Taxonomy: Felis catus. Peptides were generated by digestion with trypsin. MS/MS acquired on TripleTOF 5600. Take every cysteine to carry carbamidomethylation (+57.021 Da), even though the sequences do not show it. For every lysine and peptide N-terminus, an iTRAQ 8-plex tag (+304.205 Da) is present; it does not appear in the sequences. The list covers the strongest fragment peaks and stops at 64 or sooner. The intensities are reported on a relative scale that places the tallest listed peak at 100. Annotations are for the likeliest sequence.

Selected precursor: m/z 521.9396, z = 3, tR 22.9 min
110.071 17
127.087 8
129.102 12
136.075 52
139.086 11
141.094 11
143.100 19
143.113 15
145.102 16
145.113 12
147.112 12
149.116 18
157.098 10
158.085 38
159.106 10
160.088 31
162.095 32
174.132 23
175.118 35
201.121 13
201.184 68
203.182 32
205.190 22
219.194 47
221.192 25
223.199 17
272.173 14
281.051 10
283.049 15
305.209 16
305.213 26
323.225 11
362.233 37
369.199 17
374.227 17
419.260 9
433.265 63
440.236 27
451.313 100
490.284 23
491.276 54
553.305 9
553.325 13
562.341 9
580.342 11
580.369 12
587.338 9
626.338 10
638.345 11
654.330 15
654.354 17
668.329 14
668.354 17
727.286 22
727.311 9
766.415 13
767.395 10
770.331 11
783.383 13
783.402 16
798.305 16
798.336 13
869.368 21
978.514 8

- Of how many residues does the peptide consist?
  Residue count: 11.

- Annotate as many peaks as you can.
  y(1) +R 175.12 | y(3) +GH 369.20 | y(4) +A 440.24 | y(5) +I 553.33 | b(1) +G 362.23 | b(2) +E 491.28 | b(4) +YE 783.38 | a(3) 626.34 | immonium H 110.07 | immonium Y 136.08 | cleaved tag 305.21

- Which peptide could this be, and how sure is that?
  GEYEIDIAGHR
How sure: very high, 99%

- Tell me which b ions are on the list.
  b1, b2 and b4.

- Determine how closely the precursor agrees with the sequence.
  Using the theoretical m/z of 521.9405, one obtains an error of -1.7 ppm.

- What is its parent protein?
  Rhodanese domain-containing protein (PDPR, A0ABI7W0Z3), residues 838 to 848.